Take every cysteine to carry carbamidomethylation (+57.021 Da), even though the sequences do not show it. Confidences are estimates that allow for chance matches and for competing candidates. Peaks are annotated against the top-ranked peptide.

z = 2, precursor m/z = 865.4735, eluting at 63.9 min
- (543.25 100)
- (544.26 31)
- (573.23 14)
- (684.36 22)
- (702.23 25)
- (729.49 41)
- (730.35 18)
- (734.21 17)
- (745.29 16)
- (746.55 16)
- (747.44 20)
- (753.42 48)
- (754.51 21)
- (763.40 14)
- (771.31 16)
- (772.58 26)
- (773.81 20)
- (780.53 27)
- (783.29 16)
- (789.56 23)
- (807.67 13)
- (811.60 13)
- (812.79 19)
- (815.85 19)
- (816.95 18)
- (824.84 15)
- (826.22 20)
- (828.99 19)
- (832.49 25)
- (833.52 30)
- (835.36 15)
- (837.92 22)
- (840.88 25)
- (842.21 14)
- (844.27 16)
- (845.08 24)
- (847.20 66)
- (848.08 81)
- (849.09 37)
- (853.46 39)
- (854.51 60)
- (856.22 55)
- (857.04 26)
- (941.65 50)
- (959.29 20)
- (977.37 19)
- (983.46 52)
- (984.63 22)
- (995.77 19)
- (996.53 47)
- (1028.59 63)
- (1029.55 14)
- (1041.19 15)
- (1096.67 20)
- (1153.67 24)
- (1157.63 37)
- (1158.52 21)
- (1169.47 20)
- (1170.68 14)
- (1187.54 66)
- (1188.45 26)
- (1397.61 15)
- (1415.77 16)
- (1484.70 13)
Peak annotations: 573.23 b6 or y5, 684.36 b7-H2O or y6-H2O, 702.23 b7 or y6, 771.31 b8-H2O, 780.53 y15(2+), 789.56 b8, 856.22 precursor-H2O(2+), 941.65 y9, 1028.59 y10, 1029.55 y10 M+1, 1157.63 y11, 1158.52 y11 M+1, 1484.70 b15
Proposed sequence: AVTLGMESPAAETLIVK (confidence 99%)
Modifications: none
Formula: C76H132N18O25S
Calculated mass: 1728.9332 Da
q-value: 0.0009
Order not shown by the fragments: A1-V2, T3-M6, P9-I15, V16-K17

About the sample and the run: Digest: trypsin. Fragmentation was carried out by CID. Fragment m/z values are accurate only to about 0.5.